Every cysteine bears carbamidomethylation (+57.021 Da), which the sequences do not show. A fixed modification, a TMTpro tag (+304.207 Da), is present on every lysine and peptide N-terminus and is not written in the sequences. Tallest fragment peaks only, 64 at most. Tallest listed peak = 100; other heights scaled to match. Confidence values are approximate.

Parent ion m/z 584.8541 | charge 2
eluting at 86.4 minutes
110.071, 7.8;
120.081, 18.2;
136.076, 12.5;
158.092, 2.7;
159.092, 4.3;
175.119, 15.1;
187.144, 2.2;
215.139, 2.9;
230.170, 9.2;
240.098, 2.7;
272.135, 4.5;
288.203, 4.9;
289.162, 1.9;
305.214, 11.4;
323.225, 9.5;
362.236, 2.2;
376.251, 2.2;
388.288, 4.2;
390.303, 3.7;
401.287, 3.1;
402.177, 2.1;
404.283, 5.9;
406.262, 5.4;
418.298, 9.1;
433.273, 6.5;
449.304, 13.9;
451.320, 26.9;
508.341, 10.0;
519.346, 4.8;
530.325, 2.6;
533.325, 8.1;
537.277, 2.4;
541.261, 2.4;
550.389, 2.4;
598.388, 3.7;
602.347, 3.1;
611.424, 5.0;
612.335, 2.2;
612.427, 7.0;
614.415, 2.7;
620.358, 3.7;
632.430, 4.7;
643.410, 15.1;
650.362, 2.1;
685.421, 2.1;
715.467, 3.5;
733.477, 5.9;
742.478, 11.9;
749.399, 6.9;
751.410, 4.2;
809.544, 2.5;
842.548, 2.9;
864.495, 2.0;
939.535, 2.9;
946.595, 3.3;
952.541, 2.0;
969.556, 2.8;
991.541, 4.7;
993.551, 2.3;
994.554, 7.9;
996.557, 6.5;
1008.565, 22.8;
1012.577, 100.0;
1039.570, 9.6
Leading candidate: LTLTFNR
How sure: very strong, 99%
Lower-ranked matches: none in contention
Elemental formula: C47[13C]7H90N12[15N]2O14
Monoisotopic mass: 1167.6936 Da
Mass error: -0.0 ppm
Matched intensity: 20%
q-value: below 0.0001
From protein: ATP synthase F(1) complex subunit gamma, mitochondrial (Atp5f1c, Q91VR2)
Residues: 271-277
Taxon: Mus musculus
Order not fixed by the main ion series: none
Fragment assignments:
  120.08 F immonium
  175.12 y1
  305.21 whole tag
  418.30 b1
  733.48 b4
  519.35 b2
  632.43 b3
  272.14 y2-17
  751.41 y6
  390.30 a1
  715.47 b4-18
  158.09 y1-17
  614.42 b3-18
  537.28 y4
  650.36 y5
  289.16 y2

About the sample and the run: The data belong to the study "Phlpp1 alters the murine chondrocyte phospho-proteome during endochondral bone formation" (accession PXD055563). The sample comes from Mus musculus. Sample details: material: chondrocytes; extract: total protein (unenriched); fraction: 06. Proteolysis: trypsin. Instrument: Orbitrap Fusion Lumos.